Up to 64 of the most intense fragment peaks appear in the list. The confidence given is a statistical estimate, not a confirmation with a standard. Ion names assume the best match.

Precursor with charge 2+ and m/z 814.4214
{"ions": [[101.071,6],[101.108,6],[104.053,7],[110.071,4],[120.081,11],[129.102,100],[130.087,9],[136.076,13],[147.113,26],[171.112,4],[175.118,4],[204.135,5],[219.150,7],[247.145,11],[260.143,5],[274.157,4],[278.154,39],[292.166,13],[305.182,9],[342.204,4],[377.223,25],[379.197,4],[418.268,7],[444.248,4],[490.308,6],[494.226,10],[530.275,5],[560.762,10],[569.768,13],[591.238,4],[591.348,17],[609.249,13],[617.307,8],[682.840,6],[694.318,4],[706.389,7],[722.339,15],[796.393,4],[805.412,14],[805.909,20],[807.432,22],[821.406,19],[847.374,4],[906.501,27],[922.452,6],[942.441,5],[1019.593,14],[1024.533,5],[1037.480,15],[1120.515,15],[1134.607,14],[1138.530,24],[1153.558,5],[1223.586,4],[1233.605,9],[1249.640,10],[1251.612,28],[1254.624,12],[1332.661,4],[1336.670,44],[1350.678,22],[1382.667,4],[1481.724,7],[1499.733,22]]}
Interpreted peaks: y1 +K 147.11; y2 +M 278.15; y3 +V 377.22; y4 +I 490.31; y6 +DT 706.39; y7 +T 807.43; y8 +V 906.50; y10 +DI 1134.61; y11 +D 1249.64; y12 +S 1336.67; y13 +Y 1499.73; b2 +KY 292.17; b3 +S 379.20; b4 +D 494.23; b5 +D 609.25; b6 +I 722.34; b7 +V 821.41; b8 +T 922.45; b9 +D 1037.48; b10 +T 1138.53; b10²⁺ 569.77; b11 +I 1251.61; b12 +V 1350.68; b13 +M 1481.72; y1-H2O 129.10; y1-NH3 130.09; y2-H2O 260.14; b2-H2O 274.16; b5-H2O 591.24; b10-H2O 1120.52; b10-H2O²⁺ 560.76; b11-H2O 1233.61; b11-H2O²⁺ 617.31; b12-H2O 1332.66; a1 101.11; precursor-H2O²⁺ 805.41; precursor-NH3²⁺ 805.91; Imm-M 104.05; Imm-Y 136.08
Suggested sequence: KYSDDIVTDTIVMK, probability 99%
Elemental formula: C71H118N16O25S
Error: +6.6 ppm
Matched intensity: 80%
Backbone bonds with an ion: 13 of 13
Protein: Conserved hypothetical archaeal protein (MMP0409, Q6M062)
Residues: 147-160
Taxon: Methanococcus maripaludis
Neutral mass: 1626.828 Da

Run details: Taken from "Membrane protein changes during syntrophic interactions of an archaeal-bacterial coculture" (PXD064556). The study covers Nitratidesulfovibrio vulgaris str. Hildenborough and Methanococcus maripaludis S2. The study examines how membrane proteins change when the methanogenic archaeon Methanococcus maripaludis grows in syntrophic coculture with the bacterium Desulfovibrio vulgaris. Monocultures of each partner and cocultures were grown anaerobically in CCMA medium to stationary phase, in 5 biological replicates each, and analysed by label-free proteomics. Recorded for this sample: treatment: monoculture; material: whole cells; medium: CCMA medium, anaerobic, 37 °C; time: stationary phase. For digestion, trypsin was used. The fragmentation method was HCD, and the measurements were made on Orbitrap Exploris 480.